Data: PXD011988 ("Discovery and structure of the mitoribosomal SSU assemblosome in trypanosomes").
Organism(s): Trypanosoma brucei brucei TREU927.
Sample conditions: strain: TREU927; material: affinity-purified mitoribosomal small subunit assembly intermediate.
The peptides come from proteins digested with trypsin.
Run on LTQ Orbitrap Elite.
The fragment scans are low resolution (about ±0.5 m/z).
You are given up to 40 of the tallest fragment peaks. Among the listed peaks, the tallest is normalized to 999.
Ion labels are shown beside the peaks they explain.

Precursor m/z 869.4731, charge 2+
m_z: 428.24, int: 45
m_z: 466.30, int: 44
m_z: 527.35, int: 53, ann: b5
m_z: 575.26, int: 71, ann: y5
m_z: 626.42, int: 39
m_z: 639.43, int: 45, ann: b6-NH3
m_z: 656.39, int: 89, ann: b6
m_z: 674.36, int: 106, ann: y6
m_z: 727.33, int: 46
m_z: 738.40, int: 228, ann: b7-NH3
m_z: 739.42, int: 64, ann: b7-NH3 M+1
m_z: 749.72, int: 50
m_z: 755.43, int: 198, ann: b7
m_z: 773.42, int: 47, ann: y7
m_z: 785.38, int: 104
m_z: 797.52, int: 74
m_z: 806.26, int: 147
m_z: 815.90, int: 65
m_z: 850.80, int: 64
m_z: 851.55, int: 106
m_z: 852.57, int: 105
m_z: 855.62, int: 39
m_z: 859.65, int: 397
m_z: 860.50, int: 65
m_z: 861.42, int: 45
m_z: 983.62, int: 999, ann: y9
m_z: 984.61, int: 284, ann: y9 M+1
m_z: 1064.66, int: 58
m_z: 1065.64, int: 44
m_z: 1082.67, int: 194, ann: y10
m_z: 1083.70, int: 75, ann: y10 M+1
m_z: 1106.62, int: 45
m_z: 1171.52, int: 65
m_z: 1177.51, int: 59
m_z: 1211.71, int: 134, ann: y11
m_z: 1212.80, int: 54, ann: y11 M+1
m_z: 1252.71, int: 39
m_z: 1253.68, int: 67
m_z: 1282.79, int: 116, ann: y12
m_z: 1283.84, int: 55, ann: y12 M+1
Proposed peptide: IENVAEVPLVVEDGVR (99%)
Calculated mass: 1736.9309 Da; Cleavages seen: 7 of 15; Source protein: Large ribosomal subunit protein uL4 (RPL4, P49669); Location: 143-158; Organism: Trypanosoma brucei; Residues the ladder does not order: I1-V4, P8-L9, E12-R16